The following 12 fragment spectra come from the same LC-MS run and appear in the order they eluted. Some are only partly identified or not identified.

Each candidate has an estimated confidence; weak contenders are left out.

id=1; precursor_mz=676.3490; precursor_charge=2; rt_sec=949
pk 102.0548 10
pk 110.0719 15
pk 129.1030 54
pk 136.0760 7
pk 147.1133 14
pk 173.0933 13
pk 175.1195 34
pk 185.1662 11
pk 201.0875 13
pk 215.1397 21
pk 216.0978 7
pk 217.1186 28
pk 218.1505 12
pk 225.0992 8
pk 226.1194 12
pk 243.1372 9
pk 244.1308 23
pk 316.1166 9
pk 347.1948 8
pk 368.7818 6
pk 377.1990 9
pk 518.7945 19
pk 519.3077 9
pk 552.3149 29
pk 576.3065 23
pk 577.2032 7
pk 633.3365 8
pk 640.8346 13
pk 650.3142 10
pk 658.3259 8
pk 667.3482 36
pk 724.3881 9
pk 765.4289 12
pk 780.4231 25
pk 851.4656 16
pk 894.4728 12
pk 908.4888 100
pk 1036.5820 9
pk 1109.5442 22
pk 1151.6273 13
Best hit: AEDKGALDYTIR 0.99
Mods: none
Intensity explained: 60%
Bonds covered: 9 of 11
Explained peaks:
  102.05 imm E
  136.08 imm Y
  173.09 a2
  175.12 y1
  201.09 b2
  215.14 internal TI
  244.13 internal DK
  316.12 b3
  518.79 y9²⁺
  552.31 y4
  576.31 y10²⁺
  640.83 y11²⁺
  650.31 y5-NH3
  667.35 y5
  780.42 y6
  851.47 y7
  908.49 y8
  1036.58 y9
  1151.63 y10

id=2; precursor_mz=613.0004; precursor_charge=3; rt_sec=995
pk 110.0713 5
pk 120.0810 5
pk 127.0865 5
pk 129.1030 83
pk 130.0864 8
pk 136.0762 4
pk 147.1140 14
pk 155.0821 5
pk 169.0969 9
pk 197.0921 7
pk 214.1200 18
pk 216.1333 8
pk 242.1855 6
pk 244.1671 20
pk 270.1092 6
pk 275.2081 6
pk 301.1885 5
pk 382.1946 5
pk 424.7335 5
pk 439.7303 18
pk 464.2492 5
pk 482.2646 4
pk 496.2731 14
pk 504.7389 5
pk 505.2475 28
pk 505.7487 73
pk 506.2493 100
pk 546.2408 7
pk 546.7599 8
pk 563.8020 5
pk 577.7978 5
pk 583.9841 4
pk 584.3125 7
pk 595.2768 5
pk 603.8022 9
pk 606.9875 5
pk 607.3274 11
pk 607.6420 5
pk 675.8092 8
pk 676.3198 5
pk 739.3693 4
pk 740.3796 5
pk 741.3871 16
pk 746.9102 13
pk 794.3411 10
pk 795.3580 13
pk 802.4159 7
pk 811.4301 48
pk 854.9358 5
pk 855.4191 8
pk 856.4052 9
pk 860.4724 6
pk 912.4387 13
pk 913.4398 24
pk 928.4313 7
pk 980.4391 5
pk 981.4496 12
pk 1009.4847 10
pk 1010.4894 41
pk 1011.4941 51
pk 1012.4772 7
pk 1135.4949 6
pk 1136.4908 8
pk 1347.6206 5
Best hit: SKEFRDLTDEEVLKK 0.99
Mods: none
Intensity explained: 27%
Bonds covered: 9 of 14
Explained peaks:
  120.08 imm F
  129.10 y1-H2O
  130.09 y1-NH3
  147.11 y1
  216.13 b2
  275.21 y2
  382.19 b6²⁺
  546.76 b9²⁺
  583.98 y14³⁺
  606.99 p-H2O³⁺
  607.33 p-NH3³⁺
  675.81 b11²⁺
  746.91 y12²⁺
  802.42 y13-H2O²⁺
  811.43 y13²⁺
  860.47 y7

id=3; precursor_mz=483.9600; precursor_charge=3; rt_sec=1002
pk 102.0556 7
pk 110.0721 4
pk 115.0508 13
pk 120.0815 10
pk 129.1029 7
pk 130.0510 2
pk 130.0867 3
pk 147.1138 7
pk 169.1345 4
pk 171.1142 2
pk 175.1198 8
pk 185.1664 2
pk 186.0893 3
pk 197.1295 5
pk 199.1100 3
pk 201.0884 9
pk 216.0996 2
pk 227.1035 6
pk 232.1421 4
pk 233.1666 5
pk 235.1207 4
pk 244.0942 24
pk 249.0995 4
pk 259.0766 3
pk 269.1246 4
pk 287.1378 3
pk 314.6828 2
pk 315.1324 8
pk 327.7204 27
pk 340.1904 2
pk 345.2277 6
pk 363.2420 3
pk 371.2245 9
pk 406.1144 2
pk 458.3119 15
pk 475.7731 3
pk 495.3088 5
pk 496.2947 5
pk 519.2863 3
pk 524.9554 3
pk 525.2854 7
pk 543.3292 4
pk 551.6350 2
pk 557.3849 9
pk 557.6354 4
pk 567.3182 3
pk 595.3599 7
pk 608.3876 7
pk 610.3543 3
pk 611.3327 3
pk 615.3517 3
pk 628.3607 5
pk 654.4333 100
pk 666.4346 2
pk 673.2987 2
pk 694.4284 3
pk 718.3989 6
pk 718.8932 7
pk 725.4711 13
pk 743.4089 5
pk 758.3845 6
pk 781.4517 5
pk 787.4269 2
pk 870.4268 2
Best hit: GRPAIIVGAGPSLNK 0.90
Mods: none
Intensity explained: 12%
Bonds covered: 6 of 14
Explained peaks:
  129.10 y1-H2O
  130.09 y1-NH3
  147.11 y1
  345.23 b7-H2O²⁺
  495.31 b5
  595.36 b13²⁺
  608.39 b6
  610.35 y13-NH3²⁺
  615.35 y6
  743.41 y8
Looks chimeric with: GGEAPVILGR/2 at m/z 484.78, with b2 115.05, y1 175.12, y2 232.14, b3 244.09, b4 315.13, y4 458.31, y5 557.38, y6 654.43, y7 725.47

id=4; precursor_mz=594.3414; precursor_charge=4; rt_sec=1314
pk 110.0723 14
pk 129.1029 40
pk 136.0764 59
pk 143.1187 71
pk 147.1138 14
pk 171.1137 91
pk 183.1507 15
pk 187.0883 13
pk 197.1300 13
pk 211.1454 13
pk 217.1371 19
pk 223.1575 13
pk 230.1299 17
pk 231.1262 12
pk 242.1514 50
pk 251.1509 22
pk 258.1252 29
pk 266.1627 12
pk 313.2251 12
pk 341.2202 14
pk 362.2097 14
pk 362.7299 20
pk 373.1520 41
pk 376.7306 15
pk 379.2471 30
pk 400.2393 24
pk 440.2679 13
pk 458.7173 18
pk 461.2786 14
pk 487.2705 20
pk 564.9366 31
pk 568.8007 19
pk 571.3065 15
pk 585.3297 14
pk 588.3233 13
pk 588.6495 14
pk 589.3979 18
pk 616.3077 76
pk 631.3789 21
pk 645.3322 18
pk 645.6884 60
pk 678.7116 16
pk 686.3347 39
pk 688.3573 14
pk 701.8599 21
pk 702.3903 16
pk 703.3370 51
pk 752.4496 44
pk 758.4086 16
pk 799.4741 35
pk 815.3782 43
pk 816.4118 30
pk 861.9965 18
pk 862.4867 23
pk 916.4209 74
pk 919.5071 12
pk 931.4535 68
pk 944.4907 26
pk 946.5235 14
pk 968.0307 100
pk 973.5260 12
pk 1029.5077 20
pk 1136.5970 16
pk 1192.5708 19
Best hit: VAAVVPDSAHRPIVYPAAVVAGSK 0.90
Mods: none
Intensity explained: 38%
Bonds covered: 11 of 23
Explained peaks:
  110.07 imm H
  129.10 y1-H2O
  136.08 imm Y
  143.12 a2
  147.11 y1
  171.11 b2
  242.15 b3
  313.23 a4
  341.22 b4
  362.21 y4
  400.24 y9²⁺
  461.28 y5
  631.38 y7
  645.69 y19³⁺
  678.71 y20³⁺
  799.47 y9
  862.00 y17²⁺
  919.51 y18²⁺
  968.03 y19²⁺
Looks chimeric with: KHIPIYLTEDMVGHK/3 at m/z 594.32, with b2 266.16, b3 379.25, y5 571.31, y6 686.33, b6 752.45, y7 815.38, y8 916.42, y9 1029.51, y10 1192.57

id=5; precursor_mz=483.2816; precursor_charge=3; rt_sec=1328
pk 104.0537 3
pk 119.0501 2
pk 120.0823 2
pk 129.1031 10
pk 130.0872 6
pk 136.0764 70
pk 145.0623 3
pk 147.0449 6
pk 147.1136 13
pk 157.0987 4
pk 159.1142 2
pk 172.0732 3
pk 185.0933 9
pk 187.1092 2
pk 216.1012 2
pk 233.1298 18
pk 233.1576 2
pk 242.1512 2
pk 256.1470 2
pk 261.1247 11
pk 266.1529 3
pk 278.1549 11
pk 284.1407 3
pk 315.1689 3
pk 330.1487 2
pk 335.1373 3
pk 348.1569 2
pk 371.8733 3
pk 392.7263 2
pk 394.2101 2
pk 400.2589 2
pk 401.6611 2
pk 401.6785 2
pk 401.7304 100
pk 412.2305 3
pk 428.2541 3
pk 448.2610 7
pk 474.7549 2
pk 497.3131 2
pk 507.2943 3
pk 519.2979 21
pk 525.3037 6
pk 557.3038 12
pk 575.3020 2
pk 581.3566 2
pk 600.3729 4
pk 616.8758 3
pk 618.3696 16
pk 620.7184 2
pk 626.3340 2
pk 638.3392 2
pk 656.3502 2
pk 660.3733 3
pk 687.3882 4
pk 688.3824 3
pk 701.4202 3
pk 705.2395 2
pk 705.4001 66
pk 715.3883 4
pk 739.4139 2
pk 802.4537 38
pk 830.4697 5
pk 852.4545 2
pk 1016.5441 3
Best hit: SGAAIEKFKELVR 0.45 or ENVRAFLRTAAAK picked at isotope +1 0.05
Explained peaks (best match):
  120.08 imm F
  145.06 b2
  216.10 b3
  394.21 b8-NH3²⁺
  581.36 y9²⁺
  616.88 y10²⁺
Looks chimeric with: YPSVAGIMK/2 at m/z 483.26, with y1 147.11, b2 261.12, y2 278.15, b3 348.16, y4 448.26, y5 519.30, y7 705.40, y8 802.45

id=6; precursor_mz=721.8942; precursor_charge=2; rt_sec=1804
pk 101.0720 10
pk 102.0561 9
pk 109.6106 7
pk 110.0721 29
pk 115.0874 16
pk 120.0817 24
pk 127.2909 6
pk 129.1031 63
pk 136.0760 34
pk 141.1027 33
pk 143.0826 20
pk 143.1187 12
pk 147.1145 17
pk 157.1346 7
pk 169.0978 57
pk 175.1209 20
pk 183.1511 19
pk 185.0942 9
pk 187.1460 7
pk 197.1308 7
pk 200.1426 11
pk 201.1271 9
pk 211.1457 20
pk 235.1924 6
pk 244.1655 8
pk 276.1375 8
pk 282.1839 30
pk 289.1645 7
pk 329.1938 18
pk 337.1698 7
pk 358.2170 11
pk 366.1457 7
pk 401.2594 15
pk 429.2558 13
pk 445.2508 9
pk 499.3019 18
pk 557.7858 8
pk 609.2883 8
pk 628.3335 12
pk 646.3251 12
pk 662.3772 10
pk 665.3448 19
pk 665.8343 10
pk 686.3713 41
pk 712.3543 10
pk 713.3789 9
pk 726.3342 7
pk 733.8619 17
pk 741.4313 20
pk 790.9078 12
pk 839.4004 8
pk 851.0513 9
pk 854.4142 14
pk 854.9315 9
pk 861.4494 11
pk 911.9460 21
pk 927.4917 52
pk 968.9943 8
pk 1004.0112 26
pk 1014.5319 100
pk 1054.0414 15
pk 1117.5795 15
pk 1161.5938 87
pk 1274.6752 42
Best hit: APLFSGEIEGIGPR 0.99
Mods: none
Intensity explained: 54%
Bonds covered: 10 of 13
Explained peaks:
  102.06 imm E
  120.08 imm F
  141.10 a2
  169.10 b2
  175.12 y1
  183.15 internal PL-CO
  211.15 internal PL
  282.18 b3
  329.19 y3
  358.22 internal PLF
  401.26 a4
  429.26 b4
  445.25 internal PLFS
  499.30 y5
  628.33 y6
  686.37 y13²⁺
  713.38 p-NH3²⁺
  741.43 y7
  927.49 y9
  1014.53 y10
  1161.59 y11
  1274.68 y12

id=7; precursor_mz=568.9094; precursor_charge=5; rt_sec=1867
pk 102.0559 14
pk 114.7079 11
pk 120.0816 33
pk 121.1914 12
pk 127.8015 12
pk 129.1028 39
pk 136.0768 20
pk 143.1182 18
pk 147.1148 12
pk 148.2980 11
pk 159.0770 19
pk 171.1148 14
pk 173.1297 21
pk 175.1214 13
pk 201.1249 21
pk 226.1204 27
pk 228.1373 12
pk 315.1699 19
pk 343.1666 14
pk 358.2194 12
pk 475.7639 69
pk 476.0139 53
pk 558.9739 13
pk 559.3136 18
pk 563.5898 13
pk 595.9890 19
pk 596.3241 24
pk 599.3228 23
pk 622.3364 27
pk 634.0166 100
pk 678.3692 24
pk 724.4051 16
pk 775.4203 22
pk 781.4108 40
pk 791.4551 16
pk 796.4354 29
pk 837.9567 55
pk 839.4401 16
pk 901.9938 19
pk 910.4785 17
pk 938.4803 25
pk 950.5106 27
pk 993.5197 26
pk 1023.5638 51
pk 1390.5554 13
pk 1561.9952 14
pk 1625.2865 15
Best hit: GTDIVLGEGVPQLGGLHIIGTERHESR 0.90
Mods: none
Intensity explained: 32%
Bonds covered: 8 of 26
Explained peaks:
  102.06 imm E
  159.08 b2
  175.12 y1
  228.14 internal LGG
  558.97 y15³⁺
  559.31 y15³⁺ M+1
  599.32 y10²⁺
  634.02 y17³⁺
  724.41 y12²⁺
  781.41 y14²⁺
  837.96 y15²⁺
  901.99 y16²⁺
  950.51 y17²⁺

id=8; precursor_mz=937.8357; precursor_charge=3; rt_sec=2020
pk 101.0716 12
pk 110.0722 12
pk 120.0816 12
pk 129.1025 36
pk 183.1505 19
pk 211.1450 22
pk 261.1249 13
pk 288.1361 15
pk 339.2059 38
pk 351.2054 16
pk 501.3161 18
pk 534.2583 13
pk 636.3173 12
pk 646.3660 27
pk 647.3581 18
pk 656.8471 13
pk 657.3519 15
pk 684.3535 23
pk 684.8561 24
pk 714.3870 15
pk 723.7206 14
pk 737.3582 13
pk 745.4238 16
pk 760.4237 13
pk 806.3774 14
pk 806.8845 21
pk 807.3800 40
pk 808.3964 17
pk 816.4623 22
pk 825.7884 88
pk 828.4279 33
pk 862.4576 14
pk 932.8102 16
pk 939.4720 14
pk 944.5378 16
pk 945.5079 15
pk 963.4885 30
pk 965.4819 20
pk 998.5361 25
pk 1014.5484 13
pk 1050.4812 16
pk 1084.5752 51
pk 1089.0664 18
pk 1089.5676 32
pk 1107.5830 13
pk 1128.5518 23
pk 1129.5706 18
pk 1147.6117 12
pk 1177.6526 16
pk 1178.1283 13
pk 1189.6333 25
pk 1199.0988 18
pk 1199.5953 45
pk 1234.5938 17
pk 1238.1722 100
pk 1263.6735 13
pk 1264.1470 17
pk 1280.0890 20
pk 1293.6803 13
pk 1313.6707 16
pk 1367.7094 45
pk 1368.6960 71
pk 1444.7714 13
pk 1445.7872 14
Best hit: KESLTATMTPLGTLPYYQAVAQTAQK 0.60
Explained peaks:
  101.07 imm Q
  129.10 y1-H2O
  657.35 b13-H2O²⁺
  684.35 y12²⁺
  684.86 y12²⁺ M+1
  714.39 b14-NH3²⁺
  745.42 y7
  816.46 y8
  963.49 b9
  1089.57 y10-H2O
  1107.58 y10
  1313.67 b13-H2O
  1367.71 y12
  1444.77 b14
  1445.79 b14 M+1

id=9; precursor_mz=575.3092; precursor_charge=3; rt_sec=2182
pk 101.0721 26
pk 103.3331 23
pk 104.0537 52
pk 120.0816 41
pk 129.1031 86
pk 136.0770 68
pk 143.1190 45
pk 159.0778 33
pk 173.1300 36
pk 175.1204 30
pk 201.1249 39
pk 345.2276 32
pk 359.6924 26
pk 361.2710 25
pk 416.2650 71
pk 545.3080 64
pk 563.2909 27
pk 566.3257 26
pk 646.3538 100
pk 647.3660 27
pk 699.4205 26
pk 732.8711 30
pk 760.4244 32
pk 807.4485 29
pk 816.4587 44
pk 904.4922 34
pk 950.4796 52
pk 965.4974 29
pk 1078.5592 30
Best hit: GTYDKIMVGLTEAIGR 0.90
Mods: none
Intensity explained: 44%
Bonds covered: 7 of 15
Explained peaks:
  104.05 imm M
  136.08 imm Y
  159.08 b2
  175.12 y1
  345.23 y3
  416.27 y4
  545.31 y5
  646.35 y6
  816.46 y8
  1078.56 b10

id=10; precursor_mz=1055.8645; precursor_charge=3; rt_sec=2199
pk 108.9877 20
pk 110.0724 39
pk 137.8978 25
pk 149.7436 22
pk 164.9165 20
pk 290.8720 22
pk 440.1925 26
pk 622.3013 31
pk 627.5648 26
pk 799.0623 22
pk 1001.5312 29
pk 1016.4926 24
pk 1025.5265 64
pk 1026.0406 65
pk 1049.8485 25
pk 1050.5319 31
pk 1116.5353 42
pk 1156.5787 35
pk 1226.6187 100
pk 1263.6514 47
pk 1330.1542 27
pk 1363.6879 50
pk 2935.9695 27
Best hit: SASGHSITLFDPLFVTEHPLSGSGYGYAVR 0.60
Explained peaks:
  110.07 imm H
  440.19 b5
  622.30 b7-H2O
  1001.53 b10
  1016.49 y10
  1025.53 y19²⁺
  1049.85 p-H2O³⁺
  1116.54 b11
  1156.58 y21²⁺
  1226.62 y12
  1263.65 y23²⁺
  1363.69 y13

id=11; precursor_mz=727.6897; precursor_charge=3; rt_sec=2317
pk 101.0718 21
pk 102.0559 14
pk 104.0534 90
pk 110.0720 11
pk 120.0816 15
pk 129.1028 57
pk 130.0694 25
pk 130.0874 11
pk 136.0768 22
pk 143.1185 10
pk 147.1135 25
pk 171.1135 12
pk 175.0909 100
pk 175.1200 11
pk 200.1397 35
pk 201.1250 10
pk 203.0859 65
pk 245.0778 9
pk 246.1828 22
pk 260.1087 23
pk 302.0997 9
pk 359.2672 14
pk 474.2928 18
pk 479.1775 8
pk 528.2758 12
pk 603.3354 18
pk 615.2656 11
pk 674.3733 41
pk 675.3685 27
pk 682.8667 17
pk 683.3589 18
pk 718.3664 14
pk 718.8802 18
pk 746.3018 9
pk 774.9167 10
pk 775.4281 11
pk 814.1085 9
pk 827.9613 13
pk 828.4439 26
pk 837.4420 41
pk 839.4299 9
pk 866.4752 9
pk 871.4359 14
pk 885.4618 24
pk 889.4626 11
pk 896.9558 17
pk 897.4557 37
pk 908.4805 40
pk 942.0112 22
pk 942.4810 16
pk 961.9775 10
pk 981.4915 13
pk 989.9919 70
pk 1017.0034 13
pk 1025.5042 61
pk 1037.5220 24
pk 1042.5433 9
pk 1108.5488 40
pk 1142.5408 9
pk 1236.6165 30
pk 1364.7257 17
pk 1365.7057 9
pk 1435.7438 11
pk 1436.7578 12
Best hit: MAGEDEIAKQAEAYAEDIVK 0.99
Mods: none
Intensity explained: 74%
Bonds covered: 19 of 19
Explained peaks:
  101.07 imm Q
  102.06 imm E
  104.05 imm M
  129.10 y1-H2O
  130.09 y1-NH3
  136.08 imm Y
  147.11 y1
  175.09 a2
  200.14 internal AK
  203.09 b2
  245.08 internal ED
  246.18 y2
  260.11 b3
  302.10 internal GED
  359.27 y3
  474.29 y4
  479.18 internal YAED
  603.34 y5
  674.37 y6
  682.87 y12²⁺
  718.37 y13²⁺
  746.30 b7
  774.92 y14²⁺
  837.44 y7
  839.43 y15²⁺
  896.96 y16²⁺
  897.46 y16²⁺ M+1
  908.48 y8
  989.99 y18²⁺
  1017.00 y19-NH3²⁺
  1025.50 y19²⁺
  1037.52 y9
  1108.55 y10
  1236.62 y11
  1364.73 y12
  1435.74 y13
  1436.76 y13 M+1

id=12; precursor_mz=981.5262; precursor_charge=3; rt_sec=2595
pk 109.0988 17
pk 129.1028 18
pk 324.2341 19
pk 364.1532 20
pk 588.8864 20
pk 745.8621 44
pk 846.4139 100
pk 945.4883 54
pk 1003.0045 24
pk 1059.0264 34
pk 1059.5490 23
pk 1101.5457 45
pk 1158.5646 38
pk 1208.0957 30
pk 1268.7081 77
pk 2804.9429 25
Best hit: TVGIAYETIQQDNGALPLLVPMSEVAGR 0.60
Explained peaks:
  364.15 internal AYE
  846.41 y8
  945.49 y9
  1059.55 b10-NH3
  1268.71 y12

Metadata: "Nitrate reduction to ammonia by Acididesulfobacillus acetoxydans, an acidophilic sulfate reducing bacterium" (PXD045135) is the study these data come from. The sample originates from Acididesulfobacillus acetoxydans. Recorded for this sample: strain: DSM 29876; material: cells; medium: anoxic basal medium with glycerol and yeast extract; time: mid-exponential phase; treatment: nitrate as electron acceptor (20 mM nitrate). The peptides result from digestion with trypsin. Fragmentation by HCD; spectra measured on Orbitrap Exploris 480.